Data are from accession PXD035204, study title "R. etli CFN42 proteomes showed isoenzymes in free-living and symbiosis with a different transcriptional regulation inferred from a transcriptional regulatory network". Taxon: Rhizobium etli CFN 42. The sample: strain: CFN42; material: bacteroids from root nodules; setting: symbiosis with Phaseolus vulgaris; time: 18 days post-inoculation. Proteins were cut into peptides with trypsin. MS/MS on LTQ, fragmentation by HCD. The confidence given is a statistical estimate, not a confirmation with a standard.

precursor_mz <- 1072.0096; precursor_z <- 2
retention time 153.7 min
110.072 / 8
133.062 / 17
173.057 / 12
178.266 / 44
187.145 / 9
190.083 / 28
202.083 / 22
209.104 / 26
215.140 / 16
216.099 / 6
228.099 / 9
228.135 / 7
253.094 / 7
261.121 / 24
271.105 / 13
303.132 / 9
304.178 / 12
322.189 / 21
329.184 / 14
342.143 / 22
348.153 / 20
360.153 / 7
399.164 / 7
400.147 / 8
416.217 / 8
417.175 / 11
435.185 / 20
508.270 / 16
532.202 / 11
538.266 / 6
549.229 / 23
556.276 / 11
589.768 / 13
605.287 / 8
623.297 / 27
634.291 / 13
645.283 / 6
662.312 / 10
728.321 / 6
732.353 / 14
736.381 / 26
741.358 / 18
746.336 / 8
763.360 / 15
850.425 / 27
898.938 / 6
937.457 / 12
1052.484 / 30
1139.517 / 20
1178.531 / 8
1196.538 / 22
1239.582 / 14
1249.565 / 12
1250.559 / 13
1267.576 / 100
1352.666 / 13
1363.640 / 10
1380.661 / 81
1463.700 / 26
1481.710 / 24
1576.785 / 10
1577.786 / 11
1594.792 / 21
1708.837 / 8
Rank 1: HALWDLNSDSGAITLNSSAGN
Estimated confidence: very strong
PTMs: none | Calculated mass: 2141.9978 Da | Precursor error: +3.2 ppm | Explained intensity: 87% | Bonds covered: 19 of 20 | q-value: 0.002 | Protein match: Hypothetical conserved protein (RHE_PA00136, Q2K2M2) | Residues: 39-59 | Protein's organism: Rhizobium etli | Observed mass: 2142.005 Da | Termini: one end was not made by the enzyme | Residues the ladder does not order: H1-A2
Ion assignments: b12 (1267.58), b13 (1380.66), b9 (1052.48), y2 (190.08), b7 (850.43), b5 (623.30), b14-18 (1463.70), b2 (209.10), b6 (736.38), y3 (261.12), b14 (1481.71), y6 (549.23), b11 (1196.54), internal-NS (202.08), b3 (322.19), b15 (1594.79), y4 (348.15), y5 (435.19), b10 (1139.52), b14^2+ (741.36), y1 (133.06), internal-IT (215.14), b4 (508.27), y8 (763.36), a12 (1239.58), internal-TLN (329.18), b14-18^2+ (732.35), b12-17 (1250.56), b12^2+ (634.29), b11-18^2+ (589.77), a13 (1352.67), b8 (937.46), b12-18 (1249.57), b3-18 (304.18), y2-17 (173.06), y5-18 (417.18), y6-17 (532.20), b15-18 isotope (1577.79), b13-17 (1363.64), y7 (662.31), b15-18 (1576.79), internal-SSAG (303.13), internal-IT-28 (187.15), b11-18 (1178.53), b16 (1708.84), internal-TLNS (416.22), y8-17 (746.34), b5-18 (605.29), immonium H (110.07), internal-LN (228.14), internal-NSSA (360.15), y7-17 (645.28), internal-SGA (216.10)